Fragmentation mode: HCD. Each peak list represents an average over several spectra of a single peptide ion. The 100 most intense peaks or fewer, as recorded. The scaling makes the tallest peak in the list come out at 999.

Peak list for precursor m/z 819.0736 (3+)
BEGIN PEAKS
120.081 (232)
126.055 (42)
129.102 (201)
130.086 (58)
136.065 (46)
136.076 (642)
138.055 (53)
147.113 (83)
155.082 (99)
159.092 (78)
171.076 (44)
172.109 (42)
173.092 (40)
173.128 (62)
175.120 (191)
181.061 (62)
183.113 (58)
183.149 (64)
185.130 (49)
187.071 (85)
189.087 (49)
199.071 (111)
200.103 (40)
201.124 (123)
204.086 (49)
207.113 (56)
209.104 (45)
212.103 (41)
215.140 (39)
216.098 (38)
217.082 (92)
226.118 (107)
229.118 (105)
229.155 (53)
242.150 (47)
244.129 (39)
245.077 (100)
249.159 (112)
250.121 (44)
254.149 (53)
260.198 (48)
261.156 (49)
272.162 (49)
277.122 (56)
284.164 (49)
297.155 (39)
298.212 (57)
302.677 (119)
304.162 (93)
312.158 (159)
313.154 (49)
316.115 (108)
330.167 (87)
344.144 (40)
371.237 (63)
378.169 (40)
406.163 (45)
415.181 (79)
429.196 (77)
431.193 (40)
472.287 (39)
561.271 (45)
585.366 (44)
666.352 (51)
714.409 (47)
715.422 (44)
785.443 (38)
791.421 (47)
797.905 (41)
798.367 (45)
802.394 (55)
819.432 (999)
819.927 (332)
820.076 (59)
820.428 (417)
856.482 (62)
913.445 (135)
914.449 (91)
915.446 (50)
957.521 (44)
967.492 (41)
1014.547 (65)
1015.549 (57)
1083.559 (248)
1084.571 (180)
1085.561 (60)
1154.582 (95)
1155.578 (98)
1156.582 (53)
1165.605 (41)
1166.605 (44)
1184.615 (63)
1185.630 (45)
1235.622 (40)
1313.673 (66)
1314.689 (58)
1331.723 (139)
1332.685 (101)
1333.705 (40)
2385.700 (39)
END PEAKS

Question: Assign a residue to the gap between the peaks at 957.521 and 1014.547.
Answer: A difference of 57.026 is observed; it matches glycine (G), residue mass 57.021.

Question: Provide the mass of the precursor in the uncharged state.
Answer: From (m/z − 1.00728) × 3 we get 2454.199 Da.

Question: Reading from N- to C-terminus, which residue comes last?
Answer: Arginine (R).

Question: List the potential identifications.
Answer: ESLYLADEVFMS[+56.0262]GTAAEITPVR, 0.99

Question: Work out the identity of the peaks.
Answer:
imm(F): 120.08
imm(Y): 136.08
y1: 175.12
a2: 189.09
b2-H2O: 199.07
b2: 217.08
int TAA-H2O: 226.12
int TAA: 244.13
b3-H2O: 312.16
int ADE: 316.12
b3: 330.17
int DEV: 344.14
y3: 371.24
int ADEV: 415.18
int LADE: 429.20
y4: 472.29
y5: 585.37
y6: 714.41
y6 M+1: 715.42
y7: 785.44
y8: 856.48
y9: 957.52
y10: 1014.55
y10 M+1: 1015.55
y21-H2O²⁺: 1154.58

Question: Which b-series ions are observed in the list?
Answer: b2 and b3.

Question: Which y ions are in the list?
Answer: y1, y3, y4, y5, y6, y7, y8, y9 and y10.